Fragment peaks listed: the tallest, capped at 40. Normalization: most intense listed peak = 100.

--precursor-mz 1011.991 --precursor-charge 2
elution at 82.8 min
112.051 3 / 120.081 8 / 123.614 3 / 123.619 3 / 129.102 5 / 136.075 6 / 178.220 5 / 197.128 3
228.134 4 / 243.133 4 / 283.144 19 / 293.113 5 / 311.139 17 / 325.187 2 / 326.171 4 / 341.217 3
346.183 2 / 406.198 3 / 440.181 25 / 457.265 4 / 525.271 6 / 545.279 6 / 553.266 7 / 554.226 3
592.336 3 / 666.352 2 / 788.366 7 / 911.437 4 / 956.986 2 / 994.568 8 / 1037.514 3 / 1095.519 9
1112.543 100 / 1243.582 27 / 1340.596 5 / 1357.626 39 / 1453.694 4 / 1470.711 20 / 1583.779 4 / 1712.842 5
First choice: FYEILNMPNLNEEQRN-(amid)
Reliability: 99%
Modifications: amidation on the C-terminus
Calculated monoisotopic mass: 2021.9629 Da
Intensity explained: 86%
Protein: Immunoglobulin G-binding protein A (spa, P38507)
Organism: Staphylococcus aureus
Residues the ladder does not order: F1-Y2, P8-L10, N11-E12, E13-N16
Peak identities:
545.28 → y4
788.37 → y6
1112.54 → y9
1243.58 → y10
1357.63 → y11
1470.71 → y12
1712.84 → y14
311.14 → b2
440.18 → b3
553.27 → b4
666.35 → b5
911.44 → b7
1095.52 → y9-NH3
1340.60 → y11-NH3
1453.69 → y12-NH3
283.14 → a2
525.27 → a4
228.13 → LN internal
243.13 → EI internal
293.11 → YE internal
325.19 → PNL internal
341.22 → ILN internal
406.20 → YEI internal
120.08 → immonium F
136.08 → immonium Y

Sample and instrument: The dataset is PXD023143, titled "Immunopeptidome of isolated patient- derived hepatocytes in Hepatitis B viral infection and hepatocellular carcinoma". Organism(s): Homo sapiens. Recorded for this sample: extract: HLA-I bound peptides (immunoprecipitation). No protease was added before measurement. The peptide ions were fragmented by HCD; the mass spectrometer was Orbitrap Fusion Lumos.